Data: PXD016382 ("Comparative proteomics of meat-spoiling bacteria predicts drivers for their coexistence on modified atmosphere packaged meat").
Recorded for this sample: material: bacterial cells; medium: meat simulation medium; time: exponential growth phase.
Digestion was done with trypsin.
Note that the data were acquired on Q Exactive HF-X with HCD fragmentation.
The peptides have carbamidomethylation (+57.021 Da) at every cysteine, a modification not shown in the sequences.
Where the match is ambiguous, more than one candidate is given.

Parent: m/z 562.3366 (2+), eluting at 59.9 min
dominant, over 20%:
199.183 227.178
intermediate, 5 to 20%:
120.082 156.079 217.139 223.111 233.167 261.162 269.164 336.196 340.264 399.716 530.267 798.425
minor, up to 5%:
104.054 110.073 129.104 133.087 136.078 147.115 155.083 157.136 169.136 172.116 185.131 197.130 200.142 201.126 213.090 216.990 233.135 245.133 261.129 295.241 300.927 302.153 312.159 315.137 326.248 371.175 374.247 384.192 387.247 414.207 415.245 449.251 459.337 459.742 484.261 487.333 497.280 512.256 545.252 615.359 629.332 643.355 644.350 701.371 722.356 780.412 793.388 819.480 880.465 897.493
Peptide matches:
1. IIVPGFIDIH, near certain
Elemental formula: C55H86N12O13 | Matched intensity: 72% | Backbone bonds with an ion: 8 of 9 | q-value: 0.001 | Cleavage: one end was not made by the enzyme
Peak labels:
| m/z | ion |
|---|---|
| 227.178 | b2 |
| 199.183 | a2 |
| 798.425 | y7 |
| 399.716 | y7++ |
| 530.267 | int. PGFID |
| 261.162 | int. FI |
| 233.167 | int. FI-CO |
| 269.164 | y2 |
| 156.079 | y1 |
| 120.082 | immonium F |
| 701.371 | y6 |
| 384.192 | y3 |
| 643.355 | int. PGFIDI |
| 302.153 | int. PGF |
| 897.493 | y8 |
| 326.248 | b3 |
| 110.073 | immonium H |
| 644.350 | y5 |
| 155.083 | int. PG |
| 169.136 | int. VP-CO |
| 497.280 | y4 |
| 449.251 | y8++ |
| 780.412 | y7-H2O |
| 197.130 | int. VP |